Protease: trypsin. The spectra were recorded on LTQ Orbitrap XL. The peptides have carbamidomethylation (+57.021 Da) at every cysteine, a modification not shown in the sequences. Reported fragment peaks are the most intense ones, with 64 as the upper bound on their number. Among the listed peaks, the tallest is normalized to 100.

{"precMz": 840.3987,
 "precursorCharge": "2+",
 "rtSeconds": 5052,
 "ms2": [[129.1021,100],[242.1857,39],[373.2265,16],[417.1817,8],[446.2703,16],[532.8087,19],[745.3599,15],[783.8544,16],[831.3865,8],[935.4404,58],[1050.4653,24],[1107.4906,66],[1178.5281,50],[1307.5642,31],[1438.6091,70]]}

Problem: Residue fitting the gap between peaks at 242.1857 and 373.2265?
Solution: The spacing comes out at 131.0408. That corresponds to methionine (M), residue mass 131.0405.

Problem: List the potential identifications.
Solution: LKMEAGN[Deamidated]GSTEDLTGR
Probability: 0.99
Alternative assignments: none found

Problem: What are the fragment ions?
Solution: y14 1438.6091 | y11 1107.4906 | y9 935.4404 | y12 1178.5281 | b2 242.1857 | y13 1307.5642 | y10 1050.4653 | y4 446.2703 | b3 373.2265 | y15^2 783.8544 | b7 745.3599 | precursor-18^2 831.3865